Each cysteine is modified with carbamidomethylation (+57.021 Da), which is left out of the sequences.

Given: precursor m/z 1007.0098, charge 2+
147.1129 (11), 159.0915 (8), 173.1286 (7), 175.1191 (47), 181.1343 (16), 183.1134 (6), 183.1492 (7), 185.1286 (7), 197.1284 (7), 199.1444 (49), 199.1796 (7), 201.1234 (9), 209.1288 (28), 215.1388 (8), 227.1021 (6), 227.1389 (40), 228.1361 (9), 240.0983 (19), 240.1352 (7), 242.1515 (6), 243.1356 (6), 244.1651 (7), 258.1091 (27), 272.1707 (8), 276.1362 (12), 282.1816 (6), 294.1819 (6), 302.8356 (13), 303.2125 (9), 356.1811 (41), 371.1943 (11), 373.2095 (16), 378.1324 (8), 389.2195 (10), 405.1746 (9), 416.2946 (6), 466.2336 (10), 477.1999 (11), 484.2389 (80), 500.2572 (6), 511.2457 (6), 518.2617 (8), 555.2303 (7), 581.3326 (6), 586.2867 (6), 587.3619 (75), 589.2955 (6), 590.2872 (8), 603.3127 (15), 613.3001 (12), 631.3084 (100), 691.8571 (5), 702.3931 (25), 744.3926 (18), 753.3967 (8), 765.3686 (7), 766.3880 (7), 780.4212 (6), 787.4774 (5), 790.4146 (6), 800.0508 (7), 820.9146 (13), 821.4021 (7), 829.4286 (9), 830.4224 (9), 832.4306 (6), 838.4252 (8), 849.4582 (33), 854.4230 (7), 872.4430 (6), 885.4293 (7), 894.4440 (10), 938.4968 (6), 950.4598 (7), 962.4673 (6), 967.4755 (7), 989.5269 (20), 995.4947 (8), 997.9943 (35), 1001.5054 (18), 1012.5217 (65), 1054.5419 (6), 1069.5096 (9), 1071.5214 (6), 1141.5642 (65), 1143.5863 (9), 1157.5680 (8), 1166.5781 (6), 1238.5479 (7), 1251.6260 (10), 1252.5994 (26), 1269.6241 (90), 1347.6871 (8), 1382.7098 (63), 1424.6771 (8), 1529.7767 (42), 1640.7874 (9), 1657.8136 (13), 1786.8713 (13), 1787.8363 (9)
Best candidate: [Acetyl]-ALEQFLQEYFDGNLKR [0.90]
Elemental formula: C92H137N23O28; Monoisotopic mass: 2012.0003 Da; Precursor mass error: +2.3 ppm; Matched intensity: 71%; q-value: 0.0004; Neutral mass: 2012.005 Da
Assigned peaks:
175.12 → y1
199.14 → a2
209.13 → b2-18
215.14 → int LE-28
227.14 → b2
228.14 → int NL
240.10 → int EQ-18
242.15 → int LQ
243.14 → int LE
258.11 → int EQ
276.14 → int QF
303.21 → y2
356.18 → b3
371.19 → int LEQ
389.22 → int QFL
405.17 → int EQF
416.29 → y3
466.23 → b4-18
484.24 → b4
518.26 → int LEQF
587.36 → y5
603.31 → a5
613.30 → b5-18
631.31 → b5
691.86 → y11^2
702.39 → y6
744.39 → b6
820.91 → y13-17^2
829.43 → y13^2
832.43 → y7-17
849.46 → y7
872.44 → b7
885.43 → y14-17^2
995.49 → y8-17
997.99 → precursor-18^2
1012.52 → y8
1141.56 → y9
1252.60 → y10-17
1269.62 → y10
1382.71 → y11
1529.78 → y12
1786.87 → y14

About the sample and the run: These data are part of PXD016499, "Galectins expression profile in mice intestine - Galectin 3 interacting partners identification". The biological material was derived from Mus musculus. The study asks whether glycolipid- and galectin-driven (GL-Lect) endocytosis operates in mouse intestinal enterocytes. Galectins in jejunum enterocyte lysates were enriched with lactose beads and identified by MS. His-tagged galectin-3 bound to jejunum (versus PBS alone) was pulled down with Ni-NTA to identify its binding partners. Recorded for this sample: strain: C57BL/6; material: jejunum enterocytes. Proteolysis was carried out with trypsin. Precursor fragmentation: HCD.